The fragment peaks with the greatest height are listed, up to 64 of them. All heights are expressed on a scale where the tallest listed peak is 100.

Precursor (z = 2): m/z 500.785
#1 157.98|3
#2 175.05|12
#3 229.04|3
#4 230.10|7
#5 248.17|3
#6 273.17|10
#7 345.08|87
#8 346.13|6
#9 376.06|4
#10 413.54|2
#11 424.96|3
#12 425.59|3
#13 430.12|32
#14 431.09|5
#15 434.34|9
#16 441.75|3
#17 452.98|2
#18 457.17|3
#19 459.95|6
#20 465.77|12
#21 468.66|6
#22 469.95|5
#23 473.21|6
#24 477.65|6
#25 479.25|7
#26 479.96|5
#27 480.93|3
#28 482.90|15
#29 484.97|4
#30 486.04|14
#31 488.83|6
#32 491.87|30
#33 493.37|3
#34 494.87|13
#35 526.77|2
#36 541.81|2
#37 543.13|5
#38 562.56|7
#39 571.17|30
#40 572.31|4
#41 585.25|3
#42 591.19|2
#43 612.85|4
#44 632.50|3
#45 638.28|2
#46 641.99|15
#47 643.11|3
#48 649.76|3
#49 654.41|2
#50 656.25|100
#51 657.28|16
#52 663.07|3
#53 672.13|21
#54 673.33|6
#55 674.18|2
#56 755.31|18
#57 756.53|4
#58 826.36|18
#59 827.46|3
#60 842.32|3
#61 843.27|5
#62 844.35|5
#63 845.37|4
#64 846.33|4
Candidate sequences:
1) [TMT6plex]-DPEALAR [0.55]
2) [TMT6plex]-DPEAIAR [0.30]
Neutral mass: 999.555 Da
Annotation, assuming the first:
175.05 → y1 +R
430.12 → y4 +ALA
656.25 → y6 +PE
345.08 → b1 +[TMT6plex]-D
571.17 → b3 +PE
755.31 → b5 +AL
826.36 → b6 +A
157.98 → y1-NH3
229.04 → y2-NH3
638.28 → y6-H2O
543.13 → a3
491.87 → parent-H2O^2
431.09 → y4 iso1
572.31 → b3 iso1
657.28 → y6 iso1
827.46 → b6 iso1

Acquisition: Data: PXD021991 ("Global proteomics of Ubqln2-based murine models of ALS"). Organisms in this study: Homo sapiens and Mus musculus. Conditions of this sample: material: hippocampus; tmt channels: Ubqln2 knockout and wild type littermates mixed; method: TMT10-plex SPS-MS3, Orbitrap Fusion; fraction: 7. The protease used was trypsin. The technique used to fragment the peptides was CID. MS2 resolution: low (0.5 m/z tolerance).